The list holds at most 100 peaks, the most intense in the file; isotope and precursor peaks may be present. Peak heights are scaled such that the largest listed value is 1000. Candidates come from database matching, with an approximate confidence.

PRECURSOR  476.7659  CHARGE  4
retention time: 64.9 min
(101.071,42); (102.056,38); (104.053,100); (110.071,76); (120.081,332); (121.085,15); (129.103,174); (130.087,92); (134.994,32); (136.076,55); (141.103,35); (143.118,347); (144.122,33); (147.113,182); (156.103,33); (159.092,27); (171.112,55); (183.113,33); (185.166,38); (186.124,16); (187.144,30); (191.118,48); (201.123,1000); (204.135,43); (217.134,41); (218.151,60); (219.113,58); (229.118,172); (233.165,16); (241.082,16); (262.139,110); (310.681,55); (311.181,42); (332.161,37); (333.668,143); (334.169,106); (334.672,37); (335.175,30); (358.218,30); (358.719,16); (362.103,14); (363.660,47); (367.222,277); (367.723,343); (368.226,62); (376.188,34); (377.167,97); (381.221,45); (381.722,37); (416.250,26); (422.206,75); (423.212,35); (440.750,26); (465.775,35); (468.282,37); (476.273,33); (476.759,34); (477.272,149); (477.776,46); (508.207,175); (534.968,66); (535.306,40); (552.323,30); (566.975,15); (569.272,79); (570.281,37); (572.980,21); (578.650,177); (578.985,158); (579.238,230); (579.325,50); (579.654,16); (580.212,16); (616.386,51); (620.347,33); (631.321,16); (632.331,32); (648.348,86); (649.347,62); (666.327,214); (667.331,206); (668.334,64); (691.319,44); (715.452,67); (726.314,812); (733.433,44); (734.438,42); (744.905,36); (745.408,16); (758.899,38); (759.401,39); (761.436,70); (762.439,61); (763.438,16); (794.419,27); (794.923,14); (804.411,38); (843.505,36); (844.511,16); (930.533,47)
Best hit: GLMNRTSTLSQVLREAK 99%
Theoretical neutral mass: 1903.0309 Da
Matched intensity: 34%
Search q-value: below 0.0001
Protein's organism: Mus musculus
Precursor neutral mass: 1903.034 Da
Interpreted peaks: 201.123 y2-NH3, 143.118 a2, 147.113 y1, 578.650 y15+++, 129.103 y1-H2O, 578.985 y15+++ M+1, 104.053 immonium M, 130.087 y1-NH3, 422.206 b8-H2O++, 715.452 y6, 534.968 y14+++, 218.151 y2, 171.112 b2, 616.386 y5, 579.325 y15+++ M+2, 930.533 y8, 101.071 immonium Q, 535.306 y14+++ M+1, 102.056 immonium E, 843.505 y7, 465.775 y8++, 144.122 a2 M+1, 579.654 y15+++ M+3, 844.511 y7 M+1
Looks chimeric with: DIFAMDDK (2+), giving 229.118 b2, 262.139 y2, 376.188 b3, 377.167 y3, 508.207 y4, 726.314 y6

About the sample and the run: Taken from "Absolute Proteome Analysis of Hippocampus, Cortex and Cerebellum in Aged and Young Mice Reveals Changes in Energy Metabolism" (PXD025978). The sample was taken from Mus musculus. Experimental condition: strain: C57BL/10J; extract: SDS lysate, MED FASP LysC and trypsin digest. Proteins were subjected to digestion with trypsin. Fragmentation was carried out by HCD, with Q Exactive HF as the instrument.